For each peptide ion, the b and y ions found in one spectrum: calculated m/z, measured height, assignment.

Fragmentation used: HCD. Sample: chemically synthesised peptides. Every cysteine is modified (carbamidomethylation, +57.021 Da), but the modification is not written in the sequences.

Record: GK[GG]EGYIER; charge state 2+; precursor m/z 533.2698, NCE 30
175.119 90 y1
300.167 160 b2
304.162 80 y2
417.246 100 y3
429.209 110 b3
504.759 210 y7 2+
580.309 60 y4
637.330 450 y5
649.294 20 b5
766.373 999 y6

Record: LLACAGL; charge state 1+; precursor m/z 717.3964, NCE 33
132.102 70 y1
189.123 100 y2
227.175 999 b2
260.160 190 y3
298.213 639 b3
420.191 490 y4
458.243 260 b4
491.228 160 y5
529.280 80 b5
586.302 50 b6

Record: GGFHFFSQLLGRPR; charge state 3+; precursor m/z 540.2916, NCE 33
175.119 40 y1
272.172 50 y2
299.693 20 y5 2+
356.235 20 y6 2+
399.178 120 b4
420.264 20 y7 2+
463.780 110 y8 2+
485.294 50 y4
537.314 480 y9 2+
546.246 50 b5
598.378 50 y5
610.849 999 y10 2+
674.352 10 b12 2+
679.378 320 y11 2+
693.314 20 b6
752.912 20 y12 2+
908.405 30 b8
1021.489 20 b9

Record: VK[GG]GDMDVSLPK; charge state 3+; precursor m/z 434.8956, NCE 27
147.113 100 y1
222.644 10 y4 2+
244.166 999 y2
257.635 20 b4 2+
272.179 30 y5 2+
342.214 120 b2
357.250 150 y3
380.668 70 b6 2+
399.235 20 b3
444.282 829 y4
473.719 10 b8 2+
514.262 220 b4
543.350 300 y5
602.306 20 y10 2+
645.302 200 b5
658.377 240 y6
760.329 699 b6
789.417 20 y7
859.398 30 b7
946.430 20 b8

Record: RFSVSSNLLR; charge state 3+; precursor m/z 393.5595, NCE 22
175.119 240 y1
201.147 70 y3 2+
258.169 40 y4 2+
288.203 619 y2
289.158 110 b5 2+
301.685 30 y5 2+
304.177 120 b2
391.209 819 b3
401.287 699 y3
490.277 999 b4
515.330 689 y4
577.309 290 b5
602.362 420 y5
664.341 190 b6
689.394 320 y6
778.384 160 b7

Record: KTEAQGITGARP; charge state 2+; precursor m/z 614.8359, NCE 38
116.071 119 y1
230.150 179 b2
272.172 209 y2
343.209 45 y3
359.193 89 b3
400.230 283 y4
430.230 60 b4
501.278 477 y5
557.304 75 b11 2+
558.288 60 b5
614.362 209 y6
671.383 999 y7
728.394 30 b7
799.442 626 y8
870.479 865 y9
957.500 30 b10
999.522 835 y10
1100.569 939 y11

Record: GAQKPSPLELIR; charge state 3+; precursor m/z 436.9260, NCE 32
129.066 180 b2
175.119 270 y1
257.124 80 b3
285.156 20 b6 2+
288.203 140 y2
333.682 90 b7 2+
370.737 100 y6 2+
385.219 20 b4
401.287 410 y3
462.779 20 y8 2+
482.272 30 b5
526.827 50 y9 2+
530.330 999 y4
569.304 430 b6
643.414 290 y5
740.466 160 y6
779.441 50 b8
827.499 50 y7
908.484 20 b9
924.551 310 y8

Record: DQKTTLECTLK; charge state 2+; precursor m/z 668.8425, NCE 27
147.113 115 y1
244.093 423 b2
260.197 77 y2
361.245 38 y3
372.188 115 b3
473.235 192 b4
521.275 154 y4
547.300 730 y9 2+
574.283 38 b5
611.329 653 y10 2+
650.318 230 y5
687.367 38 b6
763.402 192 y6
864.450 461 y7
965.497 999 y8
1093.592 307 y9

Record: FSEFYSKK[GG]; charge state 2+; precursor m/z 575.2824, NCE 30
235.108 480 b2
261.156 280 y1
364.150 320 b3
389.251 310 y2
393.711 50 y5 2+
476.283 769 y3
501.748 30 y7 2+
511.219 60 b4
639.346 999 y4
786.414 919 y5
915.457 609 y6
1002.489 529 y7

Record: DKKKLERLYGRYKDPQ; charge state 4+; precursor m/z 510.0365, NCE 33
147.076 198 y1
244.129 437 y2
359.156 21 y3
372.224 21 b3
432.567 21 y10 3+
463.277 10 b11 3+
513.276 52 y12 3+
517.632 52 b12 3+
555.974 229 y13 3+
560.330 219 b13 3+
570.296 10 y9 2+
598.672 999 y14 3+
631.023 104 b15 3+
648.346 42 y10 2+
769.410 42 y12 2+
775.944 187 b12 2+
833.457 52 y13 2+
839.991 10 b13 2+
897.505 21 y14 2+